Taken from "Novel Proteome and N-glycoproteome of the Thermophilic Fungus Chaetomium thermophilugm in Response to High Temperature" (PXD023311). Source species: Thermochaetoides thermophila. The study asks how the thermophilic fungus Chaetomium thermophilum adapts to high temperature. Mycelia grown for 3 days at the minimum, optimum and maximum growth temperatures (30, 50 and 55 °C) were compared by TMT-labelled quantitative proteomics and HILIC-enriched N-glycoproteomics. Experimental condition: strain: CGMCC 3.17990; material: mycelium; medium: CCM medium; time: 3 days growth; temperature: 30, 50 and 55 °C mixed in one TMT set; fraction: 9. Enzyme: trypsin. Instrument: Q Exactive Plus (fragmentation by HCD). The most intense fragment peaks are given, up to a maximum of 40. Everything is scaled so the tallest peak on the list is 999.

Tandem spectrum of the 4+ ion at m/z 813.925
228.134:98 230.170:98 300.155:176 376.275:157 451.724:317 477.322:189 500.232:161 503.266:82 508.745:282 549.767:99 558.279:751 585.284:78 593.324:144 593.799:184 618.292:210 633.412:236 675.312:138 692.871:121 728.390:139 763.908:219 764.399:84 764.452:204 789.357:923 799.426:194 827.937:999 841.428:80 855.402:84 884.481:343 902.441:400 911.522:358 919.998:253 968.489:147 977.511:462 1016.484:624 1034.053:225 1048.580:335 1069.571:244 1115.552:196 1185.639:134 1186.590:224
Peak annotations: 827.94 -> y14^2; 789.36 -> b6; 1016.48 -> b8; 977.51 -> y17^2; 902.44 -> b7; 911.52 -> y6; 884.48 -> y15^2; 1048.58 -> y7; 920.00 -> y16^2; 1069.57 -> y19^2; 633.41 -> y4; 1034.05 -> y18^2; 1186.59 -> b10; 763.91 -> y12^2; 618.29 -> b4; 764.45 -> y5; 1115.55 -> b9; 799.43 -> y13^2; 477.32 -> y2; 300.16 -> internal AID; 376.28 -> y1; 593.32 -> y8^2; 728.39 -> y11^2; 675.31 -> b5; 1185.64 -> y8; 692.87 -> y10^2; 230.17 -> cleaved tag; 228.13 -> internal NL; 503.27 -> b3
Best hit: [+229.1629]-N[+0.9840]GTDGNLNVAIDAIGAAAAQHHFMGVTK[+229.1629]
Assignment confidence: 90%
Mods: a TMT 6/10/11-plex tag on the N-terminus, deamidation on N1 and a TMT 6/10/11-plex tag on K28; Calculated monoisotopic mass: 3251.6763 Da; Explained intensity: 78%; Species: Chaetomium thermophilum